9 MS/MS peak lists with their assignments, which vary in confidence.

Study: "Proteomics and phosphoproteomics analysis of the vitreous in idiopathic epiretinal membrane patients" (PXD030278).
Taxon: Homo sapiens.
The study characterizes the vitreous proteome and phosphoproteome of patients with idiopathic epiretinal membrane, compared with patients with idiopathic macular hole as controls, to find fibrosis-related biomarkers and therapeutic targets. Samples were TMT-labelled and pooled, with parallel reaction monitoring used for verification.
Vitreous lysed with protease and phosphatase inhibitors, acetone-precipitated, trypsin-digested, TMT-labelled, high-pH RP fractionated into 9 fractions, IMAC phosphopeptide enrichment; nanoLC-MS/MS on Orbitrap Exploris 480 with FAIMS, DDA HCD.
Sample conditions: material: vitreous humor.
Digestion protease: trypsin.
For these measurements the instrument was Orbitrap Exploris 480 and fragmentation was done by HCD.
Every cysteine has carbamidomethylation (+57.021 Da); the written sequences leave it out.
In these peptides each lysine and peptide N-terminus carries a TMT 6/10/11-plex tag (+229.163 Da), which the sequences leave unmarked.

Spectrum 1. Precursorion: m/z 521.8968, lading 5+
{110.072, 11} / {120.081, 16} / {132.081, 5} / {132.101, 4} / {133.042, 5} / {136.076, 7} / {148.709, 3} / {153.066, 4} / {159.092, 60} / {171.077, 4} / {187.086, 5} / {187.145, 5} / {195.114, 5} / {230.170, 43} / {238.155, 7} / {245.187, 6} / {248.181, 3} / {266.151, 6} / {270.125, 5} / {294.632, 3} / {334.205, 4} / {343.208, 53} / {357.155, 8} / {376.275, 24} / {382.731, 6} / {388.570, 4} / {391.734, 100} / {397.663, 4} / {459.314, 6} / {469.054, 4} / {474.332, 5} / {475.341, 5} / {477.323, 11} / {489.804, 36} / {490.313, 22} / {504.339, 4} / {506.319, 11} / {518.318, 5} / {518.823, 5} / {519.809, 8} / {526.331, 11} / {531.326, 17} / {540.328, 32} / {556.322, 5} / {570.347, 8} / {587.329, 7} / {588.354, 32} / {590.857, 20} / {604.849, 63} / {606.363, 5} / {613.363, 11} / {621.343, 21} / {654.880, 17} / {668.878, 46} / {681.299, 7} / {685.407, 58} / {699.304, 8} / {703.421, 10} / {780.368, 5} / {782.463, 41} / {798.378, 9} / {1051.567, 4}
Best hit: no peptide assigned
Neutral mass: 2604.448 Da

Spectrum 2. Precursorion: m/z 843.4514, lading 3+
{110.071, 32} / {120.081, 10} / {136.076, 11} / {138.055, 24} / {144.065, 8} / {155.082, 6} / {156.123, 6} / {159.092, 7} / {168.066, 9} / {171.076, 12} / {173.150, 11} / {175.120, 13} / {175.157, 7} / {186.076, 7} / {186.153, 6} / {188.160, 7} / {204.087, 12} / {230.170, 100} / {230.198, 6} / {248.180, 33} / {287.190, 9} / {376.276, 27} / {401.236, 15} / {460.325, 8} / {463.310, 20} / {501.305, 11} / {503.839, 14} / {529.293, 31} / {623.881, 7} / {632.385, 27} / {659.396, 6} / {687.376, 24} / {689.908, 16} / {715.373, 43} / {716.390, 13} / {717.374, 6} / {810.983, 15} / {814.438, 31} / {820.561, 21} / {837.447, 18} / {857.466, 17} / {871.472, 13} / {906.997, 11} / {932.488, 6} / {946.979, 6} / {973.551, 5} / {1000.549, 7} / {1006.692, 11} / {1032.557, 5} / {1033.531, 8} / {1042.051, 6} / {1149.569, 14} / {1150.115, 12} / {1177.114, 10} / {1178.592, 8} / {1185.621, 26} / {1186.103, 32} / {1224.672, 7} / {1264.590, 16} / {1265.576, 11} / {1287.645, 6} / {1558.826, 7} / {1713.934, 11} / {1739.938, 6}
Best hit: GNQWVGYDDQESVKSK via the M+1 peak (very strong, 99%)
Molecular formula: C103[13C]12H178N25[15N]3O35 | Cleavages seen: 13 of 15 | Protein: Chitinase-3-like protein 1 (CHI3L1, P36222) | Organism: Homo sapiens | Neutral mass: 2527.332 Da (M+1 peak)
Identified fragments:
| m/z | ion |
|---|---|
| 230.170 | cleaved tag |
| 715.373 | b4 |
| 814.438 | b5 |
| 529.293 | b3 |
| 376.276 | y1 |
| 632.385 | y7++ |
| 820.561 | y3 |
| 463.310 | y2 |
| 837.447 | precursor-NH3+++ |
| 857.466 | y11++ |
| 689.908 | y8++ |
| 1264.590 | b9 |
| 401.236 | b2 |
| 503.839 | y5++ |
| 1149.569 | b8 |
| 871.472 | b6 |
| 136.076 | immonium Y |
| 501.305 | a3 |
| 906.997 | y12++ |
| 1713.934 | y11 |
| 287.190 | b1 |
| 460.325 | y4++ |
| 623.881 | y7-NH3++ |
| 159.092 | immonium W |

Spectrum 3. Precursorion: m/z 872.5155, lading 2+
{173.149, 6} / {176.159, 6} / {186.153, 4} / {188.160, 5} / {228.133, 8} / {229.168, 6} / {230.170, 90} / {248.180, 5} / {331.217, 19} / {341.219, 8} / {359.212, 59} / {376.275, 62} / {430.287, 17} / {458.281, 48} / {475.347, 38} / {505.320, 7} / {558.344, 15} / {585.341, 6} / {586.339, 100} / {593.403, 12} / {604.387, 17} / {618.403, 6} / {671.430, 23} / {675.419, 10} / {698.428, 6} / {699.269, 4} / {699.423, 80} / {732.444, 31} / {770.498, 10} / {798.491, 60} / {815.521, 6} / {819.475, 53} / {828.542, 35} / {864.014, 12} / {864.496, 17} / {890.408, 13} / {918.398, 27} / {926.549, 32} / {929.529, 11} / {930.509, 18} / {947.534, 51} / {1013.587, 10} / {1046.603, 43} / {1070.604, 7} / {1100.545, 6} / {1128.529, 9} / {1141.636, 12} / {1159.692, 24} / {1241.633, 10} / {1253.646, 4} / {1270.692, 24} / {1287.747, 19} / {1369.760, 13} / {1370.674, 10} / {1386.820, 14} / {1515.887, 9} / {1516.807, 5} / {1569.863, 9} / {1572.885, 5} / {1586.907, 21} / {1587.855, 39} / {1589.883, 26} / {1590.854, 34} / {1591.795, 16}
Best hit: QVQLVQSGAEVK (strong, 90%)
Molecular formula: C71[13C]8H136N18[15N]2O23 | Cleavages seen: 11 of 11 | Neutral mass: 1743.016 Da | Specificity: one end was not made by the enzyme
Identified fragments:
| m/z | ion |
|---|---|
| 230.170 | cleaved tag |
| 376.275 | y1 |
| 819.475 | y6 |
| 947.534 | y7 |
| 1046.603 | y8 |
| 475.347 | y2 |
| 732.444 | y5 |
| 1159.692 | y9 |
| 1287.747 | y10 |
| 930.509 | y7-NH3 |
| 604.387 | y3 |
| 1386.820 | y11 |
| 864.014 | precursor-NH3++ |
| 929.529 | y7-H2O |
| 675.419 | y4 |
| 341.219 | VQL internal |

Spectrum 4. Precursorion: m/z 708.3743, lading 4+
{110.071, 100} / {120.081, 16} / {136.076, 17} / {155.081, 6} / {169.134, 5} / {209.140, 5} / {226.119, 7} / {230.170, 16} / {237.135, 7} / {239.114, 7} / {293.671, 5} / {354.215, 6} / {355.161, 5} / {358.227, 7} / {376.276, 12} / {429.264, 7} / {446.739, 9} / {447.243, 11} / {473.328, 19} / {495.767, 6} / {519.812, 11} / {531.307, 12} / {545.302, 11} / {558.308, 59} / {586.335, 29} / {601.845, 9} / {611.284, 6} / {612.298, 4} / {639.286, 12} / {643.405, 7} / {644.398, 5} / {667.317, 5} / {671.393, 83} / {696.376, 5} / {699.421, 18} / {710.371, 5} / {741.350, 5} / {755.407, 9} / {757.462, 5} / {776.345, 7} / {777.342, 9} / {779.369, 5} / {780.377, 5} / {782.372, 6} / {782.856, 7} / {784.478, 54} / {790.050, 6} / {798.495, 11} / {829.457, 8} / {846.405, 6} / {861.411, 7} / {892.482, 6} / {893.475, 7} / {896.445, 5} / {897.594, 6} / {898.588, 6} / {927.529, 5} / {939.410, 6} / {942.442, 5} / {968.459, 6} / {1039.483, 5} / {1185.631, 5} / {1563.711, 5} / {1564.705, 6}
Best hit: QAELLLPGAEFHHYVGGPTETHVV (strong, 90%)
Molecular formula: C127[13C]4H197N32[15N]O37 | Cleavages seen: 7 of 23 | Protein: Tripeptidyl-peptidase 1 (TPP1, O14773) | Organism: Homo sapiens | Neutral mass: 2829.468 Da | Specificity: one end was not made by the enzyme
Identified fragments:
| m/z | ion |
|---|---|
| 110.071 | immonium H |
| 671.393 | b4 |
| 558.308 | b3 |
| 784.478 | b5 |
| 136.076 | immonium Y |
| 230.170 | cleaved tag |
| 120.081 | immonium F |
| 639.286 | PGAEFH internal |
| 226.119 | PGA internal |
| 429.264 | b2 |
| 239.114 | TH internal |
| 358.227 | b1 |
| 237.135 | HV internal |
| 354.215 | y3 |
| 155.081 | PG internal |
| 896.445 | y9 |
| 209.140 | HV-CO internal |
| 355.161 | PGAE internal |

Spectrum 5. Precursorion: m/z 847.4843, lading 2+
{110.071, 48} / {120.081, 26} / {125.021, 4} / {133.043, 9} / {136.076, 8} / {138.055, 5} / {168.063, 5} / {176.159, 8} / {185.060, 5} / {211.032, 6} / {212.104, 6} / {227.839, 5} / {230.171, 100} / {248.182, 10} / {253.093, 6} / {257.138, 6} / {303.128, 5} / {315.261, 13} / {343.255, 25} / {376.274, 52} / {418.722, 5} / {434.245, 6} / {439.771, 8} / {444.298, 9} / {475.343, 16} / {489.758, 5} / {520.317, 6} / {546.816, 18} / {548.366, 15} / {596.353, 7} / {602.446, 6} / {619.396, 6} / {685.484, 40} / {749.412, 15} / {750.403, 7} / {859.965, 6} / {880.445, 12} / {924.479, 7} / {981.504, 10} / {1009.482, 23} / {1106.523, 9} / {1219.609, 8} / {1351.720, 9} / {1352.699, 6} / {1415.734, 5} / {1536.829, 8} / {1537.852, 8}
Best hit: ITSW[Dioxidation]MEPIVK (strong, 85%)
Molecular formula: C72[13C]8H130N14[15N]2O21S | Cleavages seen: 8 of 9 | Protein: Phosphatidylethanolamine-binding protein 4 (PEBP4, Q96S96) | Organism: Homo sapiens | Neutral mass: 1692.954 Da
Identified fragments:
| m/z | ion |
|---|---|
| 230.171 | cleaved tag |
| 376.274 | y1 |
| 685.484 | y4 |
| 343.255 | b1 |
| 1009.482 | b6 |
| 475.343 | y2 |
| 749.412 | b4 |
| 315.261 | a1 |
| 880.445 | b5 |
| 1351.720 | y9 |
| 1106.523 | b7 |
| 444.298 | b2 |
| 1219.609 | b8 |

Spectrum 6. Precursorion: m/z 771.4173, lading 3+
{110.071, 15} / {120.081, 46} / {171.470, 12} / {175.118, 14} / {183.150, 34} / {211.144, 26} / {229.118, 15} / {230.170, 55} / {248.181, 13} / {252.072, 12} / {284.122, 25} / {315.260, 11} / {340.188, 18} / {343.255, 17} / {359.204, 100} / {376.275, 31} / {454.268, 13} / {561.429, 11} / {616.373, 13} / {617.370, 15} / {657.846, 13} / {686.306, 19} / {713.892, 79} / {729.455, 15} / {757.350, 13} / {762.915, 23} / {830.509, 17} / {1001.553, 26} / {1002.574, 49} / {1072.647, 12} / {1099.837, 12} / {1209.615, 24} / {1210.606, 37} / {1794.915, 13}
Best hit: ISWLTNGVPIEIAPDDPSR via the M+3 peak (very strong, 98%)
Molecular formula: C101[13C]4H166N25[15N]O32 | Cleavages seen: 10 of 18 | Protein: Neuronal cell adhesion molecule (NRCAM, Q92823) | Organism: Homo sapiens | Neutral mass: 2311.230 Da (M+3 peak)
Identified fragments:
| m/z | ion |
|---|---|
| 359.204 | y3 |
| 230.170 | cleaved tag |
| 1001.553 | b7 |
| 284.122 | APD internal |
| 1209.615 | y11 |
| 686.306 | y6 |
| 340.188 | PIE internal |
| 830.509 | b5 |
| 343.255 | b1 |
| 729.455 | b4 |
| 175.118 | y1 |
| 757.350 | y7 |
| 616.373 | b3 |
| 315.260 | a1 |

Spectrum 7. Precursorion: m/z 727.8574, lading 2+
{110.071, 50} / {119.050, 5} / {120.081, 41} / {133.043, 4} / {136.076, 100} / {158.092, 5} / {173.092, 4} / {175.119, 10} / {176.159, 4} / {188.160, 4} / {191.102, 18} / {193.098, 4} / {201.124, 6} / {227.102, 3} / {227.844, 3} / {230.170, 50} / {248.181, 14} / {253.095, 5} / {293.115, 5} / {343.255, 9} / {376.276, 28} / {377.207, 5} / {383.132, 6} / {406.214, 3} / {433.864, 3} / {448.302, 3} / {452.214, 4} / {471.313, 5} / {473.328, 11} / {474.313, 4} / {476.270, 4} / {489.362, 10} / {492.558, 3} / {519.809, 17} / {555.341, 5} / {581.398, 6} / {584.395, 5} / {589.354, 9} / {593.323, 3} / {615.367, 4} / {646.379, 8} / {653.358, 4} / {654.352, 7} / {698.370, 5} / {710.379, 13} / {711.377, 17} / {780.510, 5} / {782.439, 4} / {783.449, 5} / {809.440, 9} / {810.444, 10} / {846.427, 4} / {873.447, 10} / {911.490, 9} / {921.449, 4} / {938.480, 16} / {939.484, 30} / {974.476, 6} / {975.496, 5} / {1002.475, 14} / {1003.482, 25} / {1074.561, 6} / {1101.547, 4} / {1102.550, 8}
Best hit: M[Oxidation]YLGYEYVTA (moderate, 75%)
Neutral mass: 1453.700 Da
Identified fragments:
| m/z | ion |
|---|---|
| 136.076 | immonium Y |
| 230.170 | cleaved tag |
| 191.102 | y2 |
| 1002.475 | b6 |
| 710.379 | b4 |
| 873.447 | b5 |
| 589.354 | b3-CH4SO |
| 809.440 | b5-CH4SO |
| 646.379 | b4-CH4SO |
| 377.207 | b1 |
| 1101.547 | b7-CH4SO |
| 653.358 | b3 |
| 476.270 | b2-CH4SO |
| 173.092 | y2-H2O |

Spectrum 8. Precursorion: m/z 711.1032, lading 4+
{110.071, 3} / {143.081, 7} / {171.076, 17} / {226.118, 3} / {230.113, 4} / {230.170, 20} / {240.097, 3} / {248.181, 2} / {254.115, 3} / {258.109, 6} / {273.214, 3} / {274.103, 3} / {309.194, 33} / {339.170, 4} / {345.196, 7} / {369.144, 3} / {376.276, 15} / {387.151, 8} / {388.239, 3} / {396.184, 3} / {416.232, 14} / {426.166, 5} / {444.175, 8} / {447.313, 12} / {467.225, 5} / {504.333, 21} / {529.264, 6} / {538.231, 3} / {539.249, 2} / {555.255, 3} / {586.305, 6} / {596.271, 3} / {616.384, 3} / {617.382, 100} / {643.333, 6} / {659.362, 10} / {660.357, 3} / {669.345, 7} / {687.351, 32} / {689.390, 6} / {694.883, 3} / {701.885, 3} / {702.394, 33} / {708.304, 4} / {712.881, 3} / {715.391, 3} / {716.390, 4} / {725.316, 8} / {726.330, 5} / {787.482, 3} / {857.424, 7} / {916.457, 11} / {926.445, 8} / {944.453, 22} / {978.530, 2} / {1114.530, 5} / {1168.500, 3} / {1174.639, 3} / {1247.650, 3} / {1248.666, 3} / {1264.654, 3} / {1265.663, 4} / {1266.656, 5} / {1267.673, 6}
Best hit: GEP[Oxidation]GTP[Oxidation]GSP[Oxidation]GPAGASGNP[Oxidation]GTDGIP[Oxidation]GAK (very weak, 35%)
Neutral mass: 2840.384 Da
Identified fragments:
| m/z | ion |
|---|---|
| 617.382 | y4 |
| 309.194 | y4++ |
| 687.351 | b5 |
| 944.453 | b8 |
| 504.333 | y3 |
| 230.170 | cleaved tag |
| 171.076 | P[Oxidation]G internal |
| 376.276 | y1 |
| 416.232 | b2 |
| 447.313 | y2 |
| 916.457 | a8 |
| 387.151 | P[Oxidation]GTD internal |
| 926.445 | b8-H2O |
| 444.175 | P[Oxidation]GTDG internal |
| 143.081 | P[Oxidation]G-CO internal |
| 669.345 | b5-H2O |
| 857.424 | b7 |
| 586.305 | b4 |
| 258.109 | P[Oxidation]GS internal |
| 1114.530 | b10 |
| 467.225 | P[Oxidation]GPAGA internal |
| 388.239 | a2 |
| 226.118 | GPA internal |
| 787.482 | y6 |
| 240.097 | P[Oxidation]GS-H2O internal |
| 274.103 | GTD internal |

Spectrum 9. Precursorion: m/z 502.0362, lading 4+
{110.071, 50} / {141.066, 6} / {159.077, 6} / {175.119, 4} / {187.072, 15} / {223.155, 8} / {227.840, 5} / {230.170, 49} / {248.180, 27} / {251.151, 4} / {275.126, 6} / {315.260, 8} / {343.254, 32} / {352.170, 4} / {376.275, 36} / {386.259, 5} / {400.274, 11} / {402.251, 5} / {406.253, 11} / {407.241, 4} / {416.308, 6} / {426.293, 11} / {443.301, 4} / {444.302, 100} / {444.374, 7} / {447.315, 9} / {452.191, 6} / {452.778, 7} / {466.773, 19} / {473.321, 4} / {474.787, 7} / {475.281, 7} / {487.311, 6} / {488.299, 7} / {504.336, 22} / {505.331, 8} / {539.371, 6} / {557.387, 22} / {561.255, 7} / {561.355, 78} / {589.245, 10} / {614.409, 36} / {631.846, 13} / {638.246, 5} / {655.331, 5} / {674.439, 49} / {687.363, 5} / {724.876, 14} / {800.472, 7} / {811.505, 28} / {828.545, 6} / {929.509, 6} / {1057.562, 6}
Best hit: LTIGEGQ[Deamidated]QHHLGGAK (strong, 85%); or LTIGEGQQ[Deamidated]HHLGGAK (very weak, 15%)
Molecular formula: C82[13C]8H147N23[15N]2O26 | Cleavages seen: 14 of 14 | Protein: Fibrinogen gamma chain (FGG, P02679) | Organism: Homo sapiens | Neutral mass: 2004.116 Da
Identified fragments (best match):
| m/z | ion |
|---|---|
| 444.302 | b2 |
| 561.355 | y4 |
| 110.071 | immonium H |
| 230.170 | cleaved tag |
| 674.439 | y5 |
| 376.275 | y1 |
| 614.409 | b4 |
| 343.254 | b1 |
| 811.505 | y6 |
| 557.387 | b3 |
| 504.336 | y3 |
| 187.072 | GE internal |
| 724.876 | y12++ |
| 631.846 | y10++ |
| 426.293 | b2-H2O |
| 406.253 | y6++ |
| 447.315 | y2 |
| 315.260 | a1 |
| 223.155 | HL-CO internal |
| 800.472 | b6 |
| 474.787 | y7++ |
| 929.509 | b7 |
| 159.077 | GE-CO internal |
| 539.371 | b3-H2O |
| 416.308 | a2 |
| 275.126 | HH internal |
| 452.191 | GQ[Deamidated]QH internal |
| 1057.562 | b8 |
| 487.311 | y3-NH3 |
| 687.363 | y11-H2O++ |
| 251.151 | HL internal |